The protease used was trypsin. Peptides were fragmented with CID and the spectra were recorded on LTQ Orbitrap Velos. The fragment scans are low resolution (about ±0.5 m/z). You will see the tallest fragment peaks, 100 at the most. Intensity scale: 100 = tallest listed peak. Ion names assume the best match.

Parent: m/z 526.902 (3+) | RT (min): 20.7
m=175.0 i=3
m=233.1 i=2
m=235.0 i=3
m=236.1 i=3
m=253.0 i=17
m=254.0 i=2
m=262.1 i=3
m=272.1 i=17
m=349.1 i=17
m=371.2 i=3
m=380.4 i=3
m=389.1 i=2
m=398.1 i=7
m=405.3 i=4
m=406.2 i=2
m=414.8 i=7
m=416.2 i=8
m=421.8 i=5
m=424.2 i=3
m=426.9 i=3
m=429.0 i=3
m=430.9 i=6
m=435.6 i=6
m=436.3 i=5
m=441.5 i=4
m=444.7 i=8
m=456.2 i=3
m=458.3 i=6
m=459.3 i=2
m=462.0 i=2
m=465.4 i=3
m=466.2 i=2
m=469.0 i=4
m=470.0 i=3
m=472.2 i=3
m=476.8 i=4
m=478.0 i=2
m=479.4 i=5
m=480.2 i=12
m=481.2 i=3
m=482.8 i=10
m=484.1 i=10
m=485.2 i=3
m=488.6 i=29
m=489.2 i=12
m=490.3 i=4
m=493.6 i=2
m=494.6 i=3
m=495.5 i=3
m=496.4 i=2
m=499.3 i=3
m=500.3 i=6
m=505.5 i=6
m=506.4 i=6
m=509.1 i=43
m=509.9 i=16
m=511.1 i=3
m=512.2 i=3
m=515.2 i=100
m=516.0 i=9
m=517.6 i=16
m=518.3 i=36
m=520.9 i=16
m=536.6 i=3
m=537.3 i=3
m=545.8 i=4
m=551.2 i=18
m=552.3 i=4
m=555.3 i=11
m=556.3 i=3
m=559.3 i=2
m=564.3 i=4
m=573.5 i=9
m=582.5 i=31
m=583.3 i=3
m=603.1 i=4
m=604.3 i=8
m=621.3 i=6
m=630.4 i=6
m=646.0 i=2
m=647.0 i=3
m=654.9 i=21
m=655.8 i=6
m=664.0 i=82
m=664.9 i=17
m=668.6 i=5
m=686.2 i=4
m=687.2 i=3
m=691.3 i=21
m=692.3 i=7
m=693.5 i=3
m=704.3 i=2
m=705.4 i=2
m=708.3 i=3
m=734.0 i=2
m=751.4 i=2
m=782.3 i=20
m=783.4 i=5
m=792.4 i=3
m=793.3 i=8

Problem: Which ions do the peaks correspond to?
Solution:
| m/z | ion |
|---|---|
| 175.0 | y1 +R |
| 489.2 | y4 +NVT |
| 604.3 | y5 +D |
| 691.3 | y6 +S |
| 582.5 | y10 2+ |
| 664.0 | y11 2+ +Y |
| 253.0 | b2 +DH |
| 416.2 | b3 +Y |
| 751.4 | b6 +TFS |
| 573.5 | y10-H2O 2+ |
| 654.9 | y11-H2O 2+ |
| 488.6 | y12 3+ or b8 2+ |
| 520.9 | precursor-H2O 3+ |
| 490.3 | y4 M+1 |
| 692.3 | y6 M+1 |

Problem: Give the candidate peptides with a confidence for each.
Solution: DHYTFSHSDNVTR
Match probability: 99%
Other contenders: -

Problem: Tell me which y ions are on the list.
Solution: y1, y4, y5, y6, y10 and y11.